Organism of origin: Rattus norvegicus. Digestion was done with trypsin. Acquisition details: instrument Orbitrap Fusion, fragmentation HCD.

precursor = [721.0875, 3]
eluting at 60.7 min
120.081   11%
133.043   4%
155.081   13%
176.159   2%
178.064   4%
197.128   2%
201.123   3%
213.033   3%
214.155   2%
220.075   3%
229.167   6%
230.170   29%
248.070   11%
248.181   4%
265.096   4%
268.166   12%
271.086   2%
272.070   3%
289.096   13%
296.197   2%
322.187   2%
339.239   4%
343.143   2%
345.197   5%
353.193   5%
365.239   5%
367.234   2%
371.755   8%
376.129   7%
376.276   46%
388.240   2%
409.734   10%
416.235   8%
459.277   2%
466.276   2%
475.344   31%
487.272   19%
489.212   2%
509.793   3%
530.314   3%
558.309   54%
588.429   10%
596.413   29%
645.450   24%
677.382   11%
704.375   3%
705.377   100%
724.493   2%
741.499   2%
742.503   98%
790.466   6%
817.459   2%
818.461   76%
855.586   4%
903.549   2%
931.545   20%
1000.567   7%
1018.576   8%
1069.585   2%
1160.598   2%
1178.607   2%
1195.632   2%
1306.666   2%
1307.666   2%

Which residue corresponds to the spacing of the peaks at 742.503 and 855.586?
It works out to 113.083, which fits leucine or isoleucine (L/I) (residue mass 113.084).

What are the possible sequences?
[TMT6plex]-DAAAFLLSC[Carbamidomethyl]QIPGLVK[TMT6plex] [secure]

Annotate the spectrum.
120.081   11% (Imm-F)
133.043   4% (Imm-C(cam))
155.081   13% (internal-PG)
176.159   2% (n/a)
178.064   4% (n/a)
197.128   2% (n/a)
201.123   3% (internal-LS)
213.033   3% (n/a)
214.155   2% (n/a)
220.075   3% (internal-SC[Carbamidomethyl]-CO)
229.167   6% (n/a)
230.170   29% (tag ion)
248.070   11% (internal-SC[Carbamidomethyl])
248.181   4% (n/a)
265.096   4% (n/a)
268.166   12% (internal-IPG)
271.086   2% (n/a)
272.070   3% (n/a)
289.096   13% (internal-C[Carbamidomethyl]Q)
296.197   2% (n/a)
322.187   2% (n/a)
339.239   4% (n/a)
343.143   2% (n/a)
345.197   5% (b_1)
353.193   5% (n/a)
365.239   5% (n/a)
367.234   2% (internal-PGLV)
371.755   8% (y_5++)
376.129   7% (internal-SC[Carbamidomethyl]Q)
376.276   46% (y_1)
388.240   2% (a_2)
409.734   10% (n/a)
416.235   8% (b_2)
459.277   2% (a_3)
466.276   2% (n/a)
475.344   31% (y_2)
487.272   19% (b_3)
489.212   2% (internal-LSC[Carbamidomethyl]Q)
509.793   3% (n/a)
530.314   3% (a_4)
558.309   54% (b_4)
588.429   10% (y_3)
596.413   29% (n/a)
645.450   24% (y_4)
677.382   11% (a_5)
704.375   3% (n/a)
705.377   100% (b_5)
724.493   2% (n/a)
741.499   2% (n/a)
742.503   98% (y_5)
790.466   6% (a_6)
817.459   2% (n/a)
818.461   76% (b_6)
855.586   4% (y_6)
903.549   2% (a_7)
931.545   20% (b_7)
1000.567   7% (b_8-H2O)
1018.576   8% (b_8)
1069.585   2% (n/a)
1160.598   2% (b_9-H2O)
1178.607   2% (b_9)
1195.632   2% (n/a)
1306.666   2% (b_10)
1307.666   2% (b_10 isotope)

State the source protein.
Clustered mitochondria protein homolog (Cluh, A0A0U1RRV5), residues 785 to 800; it is shared, with other genes numbering 1.

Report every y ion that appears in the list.
y1, y2, y3, y4, y5 and y6.

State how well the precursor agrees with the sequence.
Computed m/z 721.0867, giving +1.1 ppm error.